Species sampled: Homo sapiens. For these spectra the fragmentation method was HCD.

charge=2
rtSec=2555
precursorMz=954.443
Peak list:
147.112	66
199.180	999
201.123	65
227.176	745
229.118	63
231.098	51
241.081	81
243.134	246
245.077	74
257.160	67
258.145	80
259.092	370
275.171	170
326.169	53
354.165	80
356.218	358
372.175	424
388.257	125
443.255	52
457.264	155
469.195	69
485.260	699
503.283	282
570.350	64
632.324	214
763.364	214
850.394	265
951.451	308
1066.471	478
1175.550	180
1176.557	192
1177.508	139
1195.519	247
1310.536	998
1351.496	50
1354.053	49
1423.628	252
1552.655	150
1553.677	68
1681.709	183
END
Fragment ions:
147.112: y1
275.171: y2
388.257: y3
503.283: y4
632.324: y5
763.364: y6
850.394: y7
951.451: y8
1066.471: y9
1195.519: y10
1310.536: y11
1423.628: y12
1552.655: y13
1681.709: y14
227.176: b2
356.218: b3
485.260: b4
257.160: y2-H2O
258.145: y2-NH3
1177.508: y10-H2O
199.180: a2
457.264: a4
201.123: internal ID-CO
229.118: internal ID
231.098: internal EE-CO
241.081: internal EE-H2O
243.134: internal IE
245.077: internal DE
259.092: internal EE
354.165: internal IEE-H2O
372.175: internal IEE
Call: IIEEIDEDTSMEDLQK
Reliability: almost certain, 99%
Mods: none; Formula: C79H130N18O34S; Backbone bonds with an ion: 14 of 15; Species: Homo sapiens